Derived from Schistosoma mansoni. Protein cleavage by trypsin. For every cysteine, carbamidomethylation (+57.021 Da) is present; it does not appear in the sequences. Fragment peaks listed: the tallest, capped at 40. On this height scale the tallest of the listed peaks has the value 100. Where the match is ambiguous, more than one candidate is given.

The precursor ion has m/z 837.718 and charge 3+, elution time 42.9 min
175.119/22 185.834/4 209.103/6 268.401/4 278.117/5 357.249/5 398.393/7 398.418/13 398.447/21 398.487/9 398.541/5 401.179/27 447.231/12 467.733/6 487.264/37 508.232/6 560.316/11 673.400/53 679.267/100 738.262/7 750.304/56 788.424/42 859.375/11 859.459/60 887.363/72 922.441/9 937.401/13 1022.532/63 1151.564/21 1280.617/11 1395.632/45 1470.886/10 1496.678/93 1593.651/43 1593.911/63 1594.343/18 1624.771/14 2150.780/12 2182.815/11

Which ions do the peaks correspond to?
175.119 [y1 +R]; 447.231 [y4 +NSA]; 560.316 [y5 +L]; 673.400 [y6 +L]; 788.424 [y7 +D]; 859.459 [y8 +A]; 1022.532 [y9 +Y]; 1151.564 [y10 +E]; 1280.617 [y11 +E]; 1395.632 [y12 +D]; 1496.678 [y13 +T]; 1624.771 [y14 +K]; 401.179 [b3 +RED]; 679.267 [b5 +YD]; 750.304 [b6 +A]; 887.363 [b7 +H]; 508.232 [b8^2 +K]; 209.103 [internal-AH]

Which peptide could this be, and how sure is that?
#1 REDYDAHKTDEEYADLLNSAR	secure

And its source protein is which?
PwLAP aminopeptidase (M17 family) (A0A5K4F847), residues 478 to 498 (shared; other genes: 2).

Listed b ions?
b3, b5, b6, b7 and b8.